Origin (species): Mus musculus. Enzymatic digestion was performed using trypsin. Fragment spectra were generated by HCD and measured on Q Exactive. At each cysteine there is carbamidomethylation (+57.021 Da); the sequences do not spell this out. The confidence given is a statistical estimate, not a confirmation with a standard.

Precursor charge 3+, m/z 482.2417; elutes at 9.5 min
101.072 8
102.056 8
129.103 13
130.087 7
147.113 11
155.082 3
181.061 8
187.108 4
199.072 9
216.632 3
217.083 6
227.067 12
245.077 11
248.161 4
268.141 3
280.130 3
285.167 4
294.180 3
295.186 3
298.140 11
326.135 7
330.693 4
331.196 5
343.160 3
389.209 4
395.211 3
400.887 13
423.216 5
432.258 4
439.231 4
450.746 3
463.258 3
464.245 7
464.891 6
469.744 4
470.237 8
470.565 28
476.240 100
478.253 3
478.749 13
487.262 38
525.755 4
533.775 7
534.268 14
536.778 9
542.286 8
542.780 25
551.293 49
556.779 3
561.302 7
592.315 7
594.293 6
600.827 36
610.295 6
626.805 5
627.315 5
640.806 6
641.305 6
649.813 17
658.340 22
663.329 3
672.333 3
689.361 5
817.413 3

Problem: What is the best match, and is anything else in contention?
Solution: EDVQRQQEREK (very high)

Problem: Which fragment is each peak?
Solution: 101.072 imm. Q, 102.056 a1, 129.103 y1-H2O, 130.087 y1-NH3, 147.113 y1, 216.632 y3(2+), 217.083 a2, 227.067 b2-H2O, 245.077 b2, 285.167 int QR, 326.135 b3-H2O, 343.160 int DVQ, 400.887 y9(3+), 432.258 y3, 439.231 y10(3+), 476.240 p-H2O(3+), 478.253 y7-H2O(2+), 478.749 y7-NH3(2+), 487.262 y7(2+), 542.286 y8-H2O(2+), 542.780 y8-NH3(2+), 551.293 y8(2+), 561.302 y4, 592.315 y9-NH3(2+), 600.827 y9(2+), 610.295 b5-H2O, 640.806 b10-H2O(2+), 641.305 b10-NH3(2+), 649.813 b10(2+), 658.340 y10(2+), 672.333 y5-NH3, 689.361 y5, 817.413 y6